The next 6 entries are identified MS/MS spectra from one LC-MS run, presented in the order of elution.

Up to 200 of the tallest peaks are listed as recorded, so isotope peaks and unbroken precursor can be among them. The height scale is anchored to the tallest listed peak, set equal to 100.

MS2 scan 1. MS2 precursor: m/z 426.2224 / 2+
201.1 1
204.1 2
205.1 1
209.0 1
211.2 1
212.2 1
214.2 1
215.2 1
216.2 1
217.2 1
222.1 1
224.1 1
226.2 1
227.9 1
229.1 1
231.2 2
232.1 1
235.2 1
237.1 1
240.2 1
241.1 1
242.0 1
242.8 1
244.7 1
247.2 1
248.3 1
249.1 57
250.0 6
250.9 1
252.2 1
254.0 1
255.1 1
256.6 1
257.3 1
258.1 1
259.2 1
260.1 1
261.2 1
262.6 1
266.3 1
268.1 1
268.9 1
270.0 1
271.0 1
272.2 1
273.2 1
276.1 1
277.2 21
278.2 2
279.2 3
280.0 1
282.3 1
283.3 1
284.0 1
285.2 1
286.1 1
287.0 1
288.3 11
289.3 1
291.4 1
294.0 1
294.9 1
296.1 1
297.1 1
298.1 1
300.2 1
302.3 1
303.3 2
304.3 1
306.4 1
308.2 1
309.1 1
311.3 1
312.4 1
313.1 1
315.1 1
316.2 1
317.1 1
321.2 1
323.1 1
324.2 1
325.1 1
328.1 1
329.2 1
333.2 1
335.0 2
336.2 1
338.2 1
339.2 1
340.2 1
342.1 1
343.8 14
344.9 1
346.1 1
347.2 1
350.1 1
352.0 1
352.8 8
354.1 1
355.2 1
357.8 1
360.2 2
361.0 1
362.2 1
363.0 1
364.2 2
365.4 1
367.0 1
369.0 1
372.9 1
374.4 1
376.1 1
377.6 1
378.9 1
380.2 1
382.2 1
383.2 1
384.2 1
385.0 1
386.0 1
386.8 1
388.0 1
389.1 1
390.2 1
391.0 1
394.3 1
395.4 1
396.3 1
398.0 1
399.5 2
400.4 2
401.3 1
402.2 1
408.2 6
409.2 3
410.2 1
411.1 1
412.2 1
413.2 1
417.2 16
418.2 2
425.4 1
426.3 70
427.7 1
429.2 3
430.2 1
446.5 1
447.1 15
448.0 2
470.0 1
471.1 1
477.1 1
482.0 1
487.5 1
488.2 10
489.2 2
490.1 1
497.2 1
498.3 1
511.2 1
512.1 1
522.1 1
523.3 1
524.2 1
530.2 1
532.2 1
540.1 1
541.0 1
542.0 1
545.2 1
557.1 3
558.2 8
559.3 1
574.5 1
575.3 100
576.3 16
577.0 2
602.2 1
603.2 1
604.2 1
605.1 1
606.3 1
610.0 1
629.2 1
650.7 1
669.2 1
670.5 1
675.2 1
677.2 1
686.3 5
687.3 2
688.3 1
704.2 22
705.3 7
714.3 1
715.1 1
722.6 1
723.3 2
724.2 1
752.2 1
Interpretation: FESANRK (firm, 99%)
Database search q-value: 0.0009
Observed mass: 850.430 Da
Interpreted peaks: y4 at 488.2, y5 at 575.3, y5++ at 288.3, y6 at 704.2, y6++ at 352.8, b2 at 277.2, b3 at 364.2, b6 at 705.3, y5-H2O++ at 279.2, y6-H2O at 686.3, y6-H2O++ at 343.8, a2 at 249.1, y4 isotope at 489.2, y5 isotope at 576.3

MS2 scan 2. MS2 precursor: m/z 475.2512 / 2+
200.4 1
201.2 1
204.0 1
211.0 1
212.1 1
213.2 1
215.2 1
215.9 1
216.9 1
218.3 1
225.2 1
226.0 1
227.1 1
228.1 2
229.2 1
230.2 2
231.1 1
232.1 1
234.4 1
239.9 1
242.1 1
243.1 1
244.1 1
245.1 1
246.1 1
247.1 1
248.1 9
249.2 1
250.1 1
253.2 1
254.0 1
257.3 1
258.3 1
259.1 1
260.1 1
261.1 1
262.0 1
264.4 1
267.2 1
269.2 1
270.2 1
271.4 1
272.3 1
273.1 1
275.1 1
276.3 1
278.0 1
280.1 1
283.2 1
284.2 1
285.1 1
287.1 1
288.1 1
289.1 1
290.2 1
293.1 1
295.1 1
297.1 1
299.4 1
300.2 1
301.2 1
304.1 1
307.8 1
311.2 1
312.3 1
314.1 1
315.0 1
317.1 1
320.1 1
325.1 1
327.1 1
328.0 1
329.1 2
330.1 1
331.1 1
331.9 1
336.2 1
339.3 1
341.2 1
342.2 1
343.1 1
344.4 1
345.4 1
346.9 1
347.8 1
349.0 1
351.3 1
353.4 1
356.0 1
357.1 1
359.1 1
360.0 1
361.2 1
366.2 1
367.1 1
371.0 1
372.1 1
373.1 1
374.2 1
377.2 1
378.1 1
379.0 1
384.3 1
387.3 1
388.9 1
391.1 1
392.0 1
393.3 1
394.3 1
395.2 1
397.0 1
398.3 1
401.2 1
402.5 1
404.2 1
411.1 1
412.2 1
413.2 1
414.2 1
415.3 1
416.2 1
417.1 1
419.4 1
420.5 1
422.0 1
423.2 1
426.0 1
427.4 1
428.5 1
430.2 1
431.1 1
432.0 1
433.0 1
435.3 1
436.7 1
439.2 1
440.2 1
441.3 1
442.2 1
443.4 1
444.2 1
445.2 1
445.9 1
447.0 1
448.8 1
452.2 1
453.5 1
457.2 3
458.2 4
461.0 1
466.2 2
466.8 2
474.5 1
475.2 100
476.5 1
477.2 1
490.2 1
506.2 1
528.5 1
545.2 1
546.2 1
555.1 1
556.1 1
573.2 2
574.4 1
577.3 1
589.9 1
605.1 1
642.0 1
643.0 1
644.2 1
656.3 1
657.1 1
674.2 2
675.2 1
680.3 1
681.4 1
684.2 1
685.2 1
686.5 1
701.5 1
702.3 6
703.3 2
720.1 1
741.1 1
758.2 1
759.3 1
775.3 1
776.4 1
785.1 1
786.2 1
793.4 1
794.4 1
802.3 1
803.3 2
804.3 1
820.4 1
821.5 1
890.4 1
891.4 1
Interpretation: RLSSEETK (firm, 99%)
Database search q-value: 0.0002
Observed mass: 948.488 Da
Interpreted peaks: y2 at 248.1, y3 at 377.2, y7 at 793.4, b2 at 270.2, b3 at 357.1, b4 at 444.2, b5 at 573.2, b6 at 702.3, b7 at 803.3, y2-H2O at 230.2, y3-H2O at 359.1, y7-H2O at 775.3, a2 at 242.1, a3 at 329.1, precursor-H2O++ at 466.2, y3-H2O isotope at 360.0, y3 isotope at 378.1, b4 isotope at 445.2, b5 isotope at 574.4, b6 isotope at 703.3, y7-H2O isotope at 776.4, y7 isotope at 794.4, b7 isotope at 804.3

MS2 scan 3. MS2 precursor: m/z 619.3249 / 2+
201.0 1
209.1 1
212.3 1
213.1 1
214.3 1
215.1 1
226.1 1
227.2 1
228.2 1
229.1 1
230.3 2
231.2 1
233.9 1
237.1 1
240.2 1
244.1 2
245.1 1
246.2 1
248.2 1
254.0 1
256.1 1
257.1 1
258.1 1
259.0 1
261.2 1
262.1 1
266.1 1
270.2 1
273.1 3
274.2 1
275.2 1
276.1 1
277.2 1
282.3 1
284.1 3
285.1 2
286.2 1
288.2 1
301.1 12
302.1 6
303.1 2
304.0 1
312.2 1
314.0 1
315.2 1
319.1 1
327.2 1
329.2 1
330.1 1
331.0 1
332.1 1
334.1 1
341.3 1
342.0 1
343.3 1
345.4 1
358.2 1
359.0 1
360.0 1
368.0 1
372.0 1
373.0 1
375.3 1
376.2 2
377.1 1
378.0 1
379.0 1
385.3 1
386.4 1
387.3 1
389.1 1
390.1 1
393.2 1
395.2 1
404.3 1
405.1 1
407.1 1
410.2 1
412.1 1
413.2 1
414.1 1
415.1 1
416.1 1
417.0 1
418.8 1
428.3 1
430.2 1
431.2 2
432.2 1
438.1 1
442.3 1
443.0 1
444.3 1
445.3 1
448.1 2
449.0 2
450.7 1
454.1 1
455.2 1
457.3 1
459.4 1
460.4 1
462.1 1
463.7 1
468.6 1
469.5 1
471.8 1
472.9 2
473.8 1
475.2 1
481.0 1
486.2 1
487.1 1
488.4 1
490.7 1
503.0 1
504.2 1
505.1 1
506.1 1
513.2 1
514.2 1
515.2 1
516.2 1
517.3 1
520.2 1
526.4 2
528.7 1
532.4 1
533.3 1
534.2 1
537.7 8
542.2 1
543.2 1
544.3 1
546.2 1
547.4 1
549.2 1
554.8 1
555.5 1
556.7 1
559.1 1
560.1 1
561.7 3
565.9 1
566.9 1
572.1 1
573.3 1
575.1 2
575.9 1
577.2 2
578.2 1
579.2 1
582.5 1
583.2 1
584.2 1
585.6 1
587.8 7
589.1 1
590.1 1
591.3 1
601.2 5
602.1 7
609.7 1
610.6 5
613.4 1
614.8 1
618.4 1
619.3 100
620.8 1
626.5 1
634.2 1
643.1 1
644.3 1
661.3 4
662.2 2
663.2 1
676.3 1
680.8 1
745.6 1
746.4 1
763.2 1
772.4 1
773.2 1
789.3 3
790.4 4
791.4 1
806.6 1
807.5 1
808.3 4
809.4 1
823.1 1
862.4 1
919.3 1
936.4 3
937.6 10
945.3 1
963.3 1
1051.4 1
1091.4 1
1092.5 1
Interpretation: DADKFGEVTKK (firm, 99%)
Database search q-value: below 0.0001
Observed mass: 1236.635 Da
Interpreted peaks: y2 at 275.2, y3 at 376.2, y4 at 475.2, y6 at 661.3, y7 at 808.3, y8 at 936.4, y8++ at 468.6, y9 at 1051.4, y9++ at 526.4, y10++ at 561.7, b4 at 430.2, b5 at 577.2, b6 at 634.2, b7 at 763.2, b8 at 862.4, b10 at 1091.4, y2-H2O at 257.1, b3-H2O at 284.1, b4-H2O at 412.1, b5-H2O at 559.1, precursor-H2O++ at 610.6, y3 isotope at 377.1, b5 isotope at 578.2, y6 isotope at 662.2, y7 isotope at 809.4, b10 isotope at 1092.5

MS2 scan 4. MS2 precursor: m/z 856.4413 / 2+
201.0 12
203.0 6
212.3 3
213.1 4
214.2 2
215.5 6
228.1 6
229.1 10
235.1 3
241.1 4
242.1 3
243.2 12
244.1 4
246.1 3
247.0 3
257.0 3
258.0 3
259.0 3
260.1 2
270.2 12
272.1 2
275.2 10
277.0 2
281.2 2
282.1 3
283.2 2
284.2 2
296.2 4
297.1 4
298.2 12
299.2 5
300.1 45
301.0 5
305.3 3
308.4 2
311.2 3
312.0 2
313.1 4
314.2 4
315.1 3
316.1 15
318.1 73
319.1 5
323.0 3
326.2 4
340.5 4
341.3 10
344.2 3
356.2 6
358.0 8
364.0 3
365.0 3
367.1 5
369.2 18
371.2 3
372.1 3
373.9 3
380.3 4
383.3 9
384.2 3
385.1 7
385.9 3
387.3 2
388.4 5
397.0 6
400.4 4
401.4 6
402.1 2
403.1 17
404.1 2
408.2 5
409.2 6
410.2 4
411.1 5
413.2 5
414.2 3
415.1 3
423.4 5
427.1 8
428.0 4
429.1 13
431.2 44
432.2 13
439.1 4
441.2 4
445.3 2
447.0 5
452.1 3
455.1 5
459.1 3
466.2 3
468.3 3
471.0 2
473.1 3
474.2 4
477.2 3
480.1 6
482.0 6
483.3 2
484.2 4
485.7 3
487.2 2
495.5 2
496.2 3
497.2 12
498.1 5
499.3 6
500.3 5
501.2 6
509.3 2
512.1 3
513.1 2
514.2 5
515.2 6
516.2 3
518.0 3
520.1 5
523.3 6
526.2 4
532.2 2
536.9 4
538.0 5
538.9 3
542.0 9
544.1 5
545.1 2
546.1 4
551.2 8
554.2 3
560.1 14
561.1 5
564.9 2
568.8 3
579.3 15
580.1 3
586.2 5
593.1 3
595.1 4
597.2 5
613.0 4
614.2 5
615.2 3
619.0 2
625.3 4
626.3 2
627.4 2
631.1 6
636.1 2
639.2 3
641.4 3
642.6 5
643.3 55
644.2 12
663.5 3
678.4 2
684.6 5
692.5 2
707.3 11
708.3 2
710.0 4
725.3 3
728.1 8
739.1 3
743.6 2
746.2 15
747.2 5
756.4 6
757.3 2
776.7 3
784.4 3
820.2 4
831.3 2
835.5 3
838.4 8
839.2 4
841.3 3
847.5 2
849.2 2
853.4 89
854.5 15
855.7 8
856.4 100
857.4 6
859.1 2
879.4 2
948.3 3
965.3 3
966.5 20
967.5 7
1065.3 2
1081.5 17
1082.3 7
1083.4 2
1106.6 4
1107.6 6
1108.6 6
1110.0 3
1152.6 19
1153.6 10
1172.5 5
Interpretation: DSDIEADIPLPDGVKK (firm, 99%)
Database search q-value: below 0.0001
Observed mass: 1710.868 Da
Interpreted peaks: y2 at 275.2, y4 at 431.2, y6 at 643.3, y7 at 756.4, y8 at 853.4, y8++ at 427.1, y9 at 966.5, y10 at 1081.5, y11 at 1152.6, b2 at 203.0, b3 at 318.1, b5 at 560.1, b7 at 746.2, y8-H2O at 835.5, b3-H2O at 300.1, b8-H2O at 841.3, a4 at 403.1, y4 isotope at 432.2, b5 isotope at 561.1, y6 isotope at 644.2, b7 isotope at 747.2, y7 isotope at 757.3, y8 isotope at 854.5, y9 isotope at 967.5, y10 isotope at 1082.3, y11 isotope at 1153.6

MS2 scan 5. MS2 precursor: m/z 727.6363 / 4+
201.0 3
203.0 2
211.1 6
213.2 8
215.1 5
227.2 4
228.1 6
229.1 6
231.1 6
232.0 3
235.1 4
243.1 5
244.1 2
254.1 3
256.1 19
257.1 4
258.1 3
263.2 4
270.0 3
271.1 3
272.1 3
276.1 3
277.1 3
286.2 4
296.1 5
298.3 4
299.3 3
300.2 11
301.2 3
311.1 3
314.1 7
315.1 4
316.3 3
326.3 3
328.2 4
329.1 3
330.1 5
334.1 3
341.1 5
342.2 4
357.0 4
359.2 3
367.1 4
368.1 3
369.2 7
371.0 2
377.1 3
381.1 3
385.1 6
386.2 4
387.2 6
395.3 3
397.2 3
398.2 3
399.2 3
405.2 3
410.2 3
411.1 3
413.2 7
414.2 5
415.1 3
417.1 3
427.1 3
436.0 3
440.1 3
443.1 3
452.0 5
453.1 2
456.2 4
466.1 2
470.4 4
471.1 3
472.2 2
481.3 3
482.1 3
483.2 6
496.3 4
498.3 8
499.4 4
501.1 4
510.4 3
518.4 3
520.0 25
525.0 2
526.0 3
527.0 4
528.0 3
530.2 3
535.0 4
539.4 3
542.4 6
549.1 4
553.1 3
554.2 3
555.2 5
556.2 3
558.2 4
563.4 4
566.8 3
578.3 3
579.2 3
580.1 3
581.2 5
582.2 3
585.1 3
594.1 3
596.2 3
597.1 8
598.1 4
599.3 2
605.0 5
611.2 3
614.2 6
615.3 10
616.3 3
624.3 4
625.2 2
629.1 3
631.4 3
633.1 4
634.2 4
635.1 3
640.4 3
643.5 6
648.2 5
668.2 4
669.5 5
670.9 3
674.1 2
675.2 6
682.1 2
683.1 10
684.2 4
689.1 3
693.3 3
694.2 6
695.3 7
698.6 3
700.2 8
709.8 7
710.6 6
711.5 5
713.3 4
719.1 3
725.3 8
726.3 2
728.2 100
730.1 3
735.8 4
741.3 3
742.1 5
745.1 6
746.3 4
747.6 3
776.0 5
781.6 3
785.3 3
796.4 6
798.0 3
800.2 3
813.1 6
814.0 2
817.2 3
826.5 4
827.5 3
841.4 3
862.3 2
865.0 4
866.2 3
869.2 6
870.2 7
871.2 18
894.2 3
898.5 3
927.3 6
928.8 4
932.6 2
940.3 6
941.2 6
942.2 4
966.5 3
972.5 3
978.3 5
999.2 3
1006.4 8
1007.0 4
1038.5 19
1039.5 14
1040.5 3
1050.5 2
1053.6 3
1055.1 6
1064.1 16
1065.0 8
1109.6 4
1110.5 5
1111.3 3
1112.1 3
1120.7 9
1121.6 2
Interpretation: VIDAGASVINLPDTVGYLAPAEYGNIFK (good, 90%)
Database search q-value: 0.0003
Observed mass: 2906.516 Da
Interpreted peaks: y5 at 578.3, y6 at 741.3, y9 at 1038.5, y9++ at 520.0, y10 at 1109.6, b2 at 213.2, b4 at 399.2, b5 at 456.2, b7 at 614.2, b8 at 713.3, b9 at 826.5, b11 at 1053.6, a3 at 300.2, y9 isotope at 1039.5

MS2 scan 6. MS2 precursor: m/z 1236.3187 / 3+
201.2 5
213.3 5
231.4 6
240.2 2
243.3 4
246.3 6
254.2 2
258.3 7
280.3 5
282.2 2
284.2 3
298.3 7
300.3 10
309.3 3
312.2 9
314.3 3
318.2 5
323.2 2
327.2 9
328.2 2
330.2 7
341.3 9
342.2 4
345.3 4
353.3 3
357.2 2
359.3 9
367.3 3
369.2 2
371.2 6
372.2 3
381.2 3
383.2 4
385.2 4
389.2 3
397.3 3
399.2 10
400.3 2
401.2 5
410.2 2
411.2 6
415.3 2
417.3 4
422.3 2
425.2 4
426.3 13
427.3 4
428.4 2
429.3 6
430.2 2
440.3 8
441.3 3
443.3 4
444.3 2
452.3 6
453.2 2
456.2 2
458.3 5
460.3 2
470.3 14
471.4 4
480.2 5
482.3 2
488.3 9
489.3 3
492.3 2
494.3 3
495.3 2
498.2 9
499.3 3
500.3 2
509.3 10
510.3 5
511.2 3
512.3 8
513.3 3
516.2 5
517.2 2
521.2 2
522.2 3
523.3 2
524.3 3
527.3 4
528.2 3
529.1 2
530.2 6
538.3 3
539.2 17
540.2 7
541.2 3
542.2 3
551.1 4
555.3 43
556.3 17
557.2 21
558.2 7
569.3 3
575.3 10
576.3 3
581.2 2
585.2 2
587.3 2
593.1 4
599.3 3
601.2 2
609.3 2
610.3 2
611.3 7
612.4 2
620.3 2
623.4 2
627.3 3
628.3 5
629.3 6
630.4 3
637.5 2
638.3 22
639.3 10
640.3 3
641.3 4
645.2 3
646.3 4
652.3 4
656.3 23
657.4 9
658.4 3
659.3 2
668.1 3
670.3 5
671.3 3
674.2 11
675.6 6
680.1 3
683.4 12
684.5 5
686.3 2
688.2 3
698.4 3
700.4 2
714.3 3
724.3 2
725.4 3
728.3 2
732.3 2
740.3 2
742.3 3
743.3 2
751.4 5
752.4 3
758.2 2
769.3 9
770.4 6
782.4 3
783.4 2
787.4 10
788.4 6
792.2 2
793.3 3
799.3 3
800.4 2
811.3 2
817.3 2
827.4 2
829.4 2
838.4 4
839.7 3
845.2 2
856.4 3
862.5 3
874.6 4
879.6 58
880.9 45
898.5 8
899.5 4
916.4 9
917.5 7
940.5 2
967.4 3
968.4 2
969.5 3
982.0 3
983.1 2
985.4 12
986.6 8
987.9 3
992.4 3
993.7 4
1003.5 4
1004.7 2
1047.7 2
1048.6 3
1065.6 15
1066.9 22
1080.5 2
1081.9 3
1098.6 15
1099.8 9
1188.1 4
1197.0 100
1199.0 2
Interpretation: SAVTESVLESIISPVTMSEFLEEYWPVKPLVAR (firm, 99%)
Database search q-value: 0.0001
Observed mass: 3705.934 Da
Interpreted peaks: y4 at 458.3, y5 at 555.3, y6 at 683.4, y8 at 879.6, y9 at 1065.6, b5 at 488.3, b6 at 575.3, b7 at 674.2, b8 at 787.4, b9 at 916.4, b10 at 1003.5, y3-H2O at 327.2, b5-H2O at 470.3, b6-H2O at 557.2, b7-H2O at 656.3, b8-H2O at 769.3, b9-H2O at 898.5, b10-H2O at 985.4, b5-H2O isotope at 471.4, b5 isotope at 489.3, y5 isotope at 556.3, b6-H2O isotope at 558.2, b6 isotope at 576.3, b7-H2O isotope at 657.4, y6 isotope at 684.5, b8-H2O isotope at 770.4, b8 isotope at 788.4, b9-H2O isotope at 899.5, b10-H2O isotope at 986.6, b10 isotope at 1004.7

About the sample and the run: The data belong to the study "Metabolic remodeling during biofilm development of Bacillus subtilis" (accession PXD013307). Sample: Bacillus subtilis subsp. subtilis NCIB 3610 = ATCC 6051 = DSM 10. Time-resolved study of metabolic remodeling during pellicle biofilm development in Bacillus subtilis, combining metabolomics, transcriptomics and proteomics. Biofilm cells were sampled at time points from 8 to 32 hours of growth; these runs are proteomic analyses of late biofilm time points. Recorded for this sample: strain: NCIB 3610; material: pellicle biofilm cells; time: 28 h. The digestion used trypsin. How were the ions fragmented? By HCD. Fragment m/z values are accurate only to about 0.5.